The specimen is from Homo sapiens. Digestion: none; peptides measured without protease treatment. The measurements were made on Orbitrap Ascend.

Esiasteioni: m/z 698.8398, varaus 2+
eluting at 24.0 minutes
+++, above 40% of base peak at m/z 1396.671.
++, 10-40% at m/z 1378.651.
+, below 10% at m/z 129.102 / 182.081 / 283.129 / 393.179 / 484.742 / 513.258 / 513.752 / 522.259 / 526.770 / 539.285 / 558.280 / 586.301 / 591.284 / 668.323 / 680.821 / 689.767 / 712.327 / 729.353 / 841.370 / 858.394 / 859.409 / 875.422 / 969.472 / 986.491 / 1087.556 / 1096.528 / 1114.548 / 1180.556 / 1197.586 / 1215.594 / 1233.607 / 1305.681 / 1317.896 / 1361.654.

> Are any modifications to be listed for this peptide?
Modifications to report: none.

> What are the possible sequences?
QSERVEEKGATY
Reliability: 99%

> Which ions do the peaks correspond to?
182.081: y1
283.129: y2
539.285: y5
668.323: y6
526.770: y9(2+)
729.353: b6
858.394: b7
986.491: b8
522.259: b9(2+)
1114.548: b10
1215.594: b11
393.179: y4-H2O
712.327: b6-NH3
841.370: b7-NH3
969.472: b8-NH3
484.742: b8-H2O(2+)
513.258: b9-H2O(2+)
513.752: b9-NH3(2+)
1096.528: b10-H2O
1197.586: b11-H2O
1396.671: precursor

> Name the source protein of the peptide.
LIM domain only protein 7 (LMO7, Q8WWI1), residues 827 to 838.

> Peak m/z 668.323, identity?
m/z 668.323 corresponds to y6, i.e. the last 6 residues (EKGATY), charge 1+.